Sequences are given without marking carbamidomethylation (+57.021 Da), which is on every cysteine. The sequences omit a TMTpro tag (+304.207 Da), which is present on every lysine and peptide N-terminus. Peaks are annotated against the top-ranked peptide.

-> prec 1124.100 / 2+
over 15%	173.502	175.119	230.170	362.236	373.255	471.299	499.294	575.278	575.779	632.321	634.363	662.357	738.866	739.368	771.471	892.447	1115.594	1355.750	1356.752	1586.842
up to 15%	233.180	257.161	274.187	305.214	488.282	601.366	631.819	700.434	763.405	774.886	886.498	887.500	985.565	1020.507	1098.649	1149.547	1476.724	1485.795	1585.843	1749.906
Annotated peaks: 175.12 (y1 +R), 274.19 (y2 +V), 373.26 (y3 +V), 488.28 (y4 +D), 601.37 (y5 +L), 700.43 (y6 +V), 771.47 (y7 +A), 886.50 (y8 +D), 985.57 (y9 +V), 1098.65 (y10 +L), 1355.75 (y13 +GAE), 1585.84 (y15 +TE), 362.24 (b1 +G), 499.29 (b2 +H), 662.36 (b3 +Y), 763.41 (b4 +T), 892.45 (b5 +E), 1020.51 (b7 +GA), 1149.55 (b8 +E), 631.82 (b9^2+ +L), 1476.72 (b11 +VD), 738.87 (b11^2+), 257.16 (y2-NH3), 471.30 (a2), 634.36 (a3), 1115.59 (p-NH3^2+), 305.21 (cleaved tag), 632.32 (b9^2+ isotope), 739.37 (b11^2+ isotope), 887.50 (y8 isotope), 1356.75 (y13 isotope)
Top hit: GHYTEGAELVDAVLDVVR
Confidence: 99%
Monoisotopic mass: 2246.1868 Da; Matched intensity: 82%; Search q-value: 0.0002; From protein: Tubulin beta chain (Tubb4a, A6KQR9); Species: Rattus norvegicus

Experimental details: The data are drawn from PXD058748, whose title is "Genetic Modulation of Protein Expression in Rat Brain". The sample is from Rattus norvegicus. Experimental condition: material: whole brain. Cleavage enzyme: trypsin. Data were collected with HCD fragmentation on Orbitrap Fusion.